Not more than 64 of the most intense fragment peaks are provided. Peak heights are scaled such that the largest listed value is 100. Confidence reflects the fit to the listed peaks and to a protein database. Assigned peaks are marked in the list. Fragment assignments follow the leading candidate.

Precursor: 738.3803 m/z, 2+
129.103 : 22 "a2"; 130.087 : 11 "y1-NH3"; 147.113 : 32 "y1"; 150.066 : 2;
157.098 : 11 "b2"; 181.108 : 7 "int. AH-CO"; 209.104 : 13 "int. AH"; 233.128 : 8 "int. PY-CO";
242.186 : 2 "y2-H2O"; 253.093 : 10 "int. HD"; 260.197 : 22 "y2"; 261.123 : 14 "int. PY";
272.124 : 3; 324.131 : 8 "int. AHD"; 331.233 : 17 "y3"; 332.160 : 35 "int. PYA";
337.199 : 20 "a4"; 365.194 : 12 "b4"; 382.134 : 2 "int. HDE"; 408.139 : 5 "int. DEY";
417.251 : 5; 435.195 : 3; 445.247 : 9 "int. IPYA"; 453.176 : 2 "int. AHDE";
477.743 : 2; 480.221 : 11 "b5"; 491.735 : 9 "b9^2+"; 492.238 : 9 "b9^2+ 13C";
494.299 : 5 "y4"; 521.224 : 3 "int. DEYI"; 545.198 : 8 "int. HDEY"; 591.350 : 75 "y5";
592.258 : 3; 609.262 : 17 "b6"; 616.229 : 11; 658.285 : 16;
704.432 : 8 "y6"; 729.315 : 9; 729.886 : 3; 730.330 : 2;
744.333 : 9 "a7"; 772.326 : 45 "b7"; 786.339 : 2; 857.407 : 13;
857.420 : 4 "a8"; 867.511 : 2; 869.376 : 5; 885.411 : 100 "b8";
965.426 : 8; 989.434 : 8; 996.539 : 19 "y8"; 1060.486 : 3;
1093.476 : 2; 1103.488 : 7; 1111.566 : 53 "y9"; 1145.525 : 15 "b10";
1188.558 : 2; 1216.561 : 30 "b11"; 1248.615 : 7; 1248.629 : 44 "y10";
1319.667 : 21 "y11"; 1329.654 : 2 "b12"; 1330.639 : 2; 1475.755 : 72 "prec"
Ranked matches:
- GVAHDEYIPYAIK (0.99)
Modified residues: none
Monoisotopic mass: 1474.7456 Da
Precursor error: +0.3 ppm
Matched intensity: 87%
Bonds covered: 11 of 12
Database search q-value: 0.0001
Source protein: Malectin-B (LOC113506174, A0A7E5WVG6)
Species: Trichoplusia ni
Observed mass: 1474.746 Da
Order taken from the database: G1-V2

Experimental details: Species listed for the study: Spodoptera frugiperda and Trichoplusia ni. Conditions of this sample: strain: High Five; material: cells; extract: tryptic peptides, high pH reversed-phase prefractionated; method: MaxQuant Andromeda peak list, HCD FTMS. The digest was prepared with trypsin. The software merged each recognised isotope cluster into one peak at charge 1.